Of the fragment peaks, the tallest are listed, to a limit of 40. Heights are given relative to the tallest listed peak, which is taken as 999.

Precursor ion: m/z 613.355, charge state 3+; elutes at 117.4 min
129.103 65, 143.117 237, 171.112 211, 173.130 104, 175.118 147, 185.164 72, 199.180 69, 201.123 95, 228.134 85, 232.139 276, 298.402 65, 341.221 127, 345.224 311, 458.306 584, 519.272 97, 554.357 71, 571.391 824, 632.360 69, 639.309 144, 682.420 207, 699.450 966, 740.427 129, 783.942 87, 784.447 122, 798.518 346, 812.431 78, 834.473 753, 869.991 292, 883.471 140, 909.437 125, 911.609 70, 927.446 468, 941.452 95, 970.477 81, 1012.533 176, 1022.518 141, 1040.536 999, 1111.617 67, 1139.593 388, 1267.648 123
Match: VATSPRDEALVQLLLGR
Certainty: very high, 99%
Mods: none; Chemical formula: C80H140N24O25; Calculated monoisotopic mass: 1837.0421 Da; Bonds covered: 12 of 16; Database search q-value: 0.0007; Protein: Aminopeptidase NAALADL1 (Naaladl1, Q7M758); Precursor neutral mass: 1837.043 Da; Residues whose order the peaks leave open: P5-A9
Peak identities:
1040.536	b10
699.450	y6
571.391	y5
834.473	y15²⁺
458.306	y4
927.446	b9
1139.593	b11
798.518	y7
345.224	y3
869.991	y16²⁺
232.139	y2
143.117	a2
171.112	b2
682.420	y6-NH3
1012.533	a10
175.118	y1
1022.518	b10-H2O
740.427	y13²⁺
909.437	b9-H2O
1267.648	b12
784.447	y14²⁺ 13C
783.942	y14²⁺
228.134	internal VQ
911.609	y8

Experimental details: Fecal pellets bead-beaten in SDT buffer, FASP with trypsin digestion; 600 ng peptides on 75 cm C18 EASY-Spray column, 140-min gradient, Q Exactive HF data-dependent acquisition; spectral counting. Digestion: trypsin. MS2 spectra: HCD, acquired on Q Exactive HF.